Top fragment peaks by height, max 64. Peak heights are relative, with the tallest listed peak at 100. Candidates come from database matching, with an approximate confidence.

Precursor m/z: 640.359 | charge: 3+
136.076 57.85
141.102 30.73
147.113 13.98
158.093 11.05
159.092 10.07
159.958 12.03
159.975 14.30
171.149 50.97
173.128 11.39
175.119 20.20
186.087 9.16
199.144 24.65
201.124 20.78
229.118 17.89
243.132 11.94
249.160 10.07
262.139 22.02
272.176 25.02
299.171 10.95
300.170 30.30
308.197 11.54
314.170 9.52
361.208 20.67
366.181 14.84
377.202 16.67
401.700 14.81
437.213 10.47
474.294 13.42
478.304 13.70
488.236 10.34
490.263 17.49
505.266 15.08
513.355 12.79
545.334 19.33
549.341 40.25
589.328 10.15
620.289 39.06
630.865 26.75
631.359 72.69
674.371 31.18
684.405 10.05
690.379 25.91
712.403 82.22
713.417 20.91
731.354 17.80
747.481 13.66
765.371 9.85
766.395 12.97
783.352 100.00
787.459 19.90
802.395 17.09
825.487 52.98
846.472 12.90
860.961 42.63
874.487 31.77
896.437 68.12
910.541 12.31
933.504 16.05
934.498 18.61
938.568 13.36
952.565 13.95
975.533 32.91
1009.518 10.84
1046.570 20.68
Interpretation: VVPPLGLAYIIYDQTEK - highly likely, 90%
Modified residues: none; Formula: C91H143N19O26; Monoisotopic mass: 1918.0452 Da; Matched intensity: 36%; Bonds covered: 9 of 16; Protein's organism: Psylliodes chrysocephalus; Measured neutral mass: 1918.055 Da; Peptide ends: one end was not made by the enzyme; Residues whose order the peaks leave open: P3-A8, T15-E16
Matched peaks: 136.076 (imm. Y), 147.113 (y1), 171.149 (a2), 199.144 (b2), 308.197 (int. PPL), 377.202 (y3), 478.304 (int. PPLGL), 488.236 (y4-NH3), 505.266 (y4), 549.341 (int. PPLGLA), 620.289 (y5), 747.481 (b8), 783.352 (y6), 860.961 (y15++), 896.437 (y7), 910.541 (b9), 1009.518 (y8)

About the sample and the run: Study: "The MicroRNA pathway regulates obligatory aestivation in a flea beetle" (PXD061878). Sample from Psylliodes chrysocephalus. Experimental condition: material: whole body, adult females (pool of 4). Enzyme used for proteolysis: trypsin. Acquisition: HCD on Q Exactive.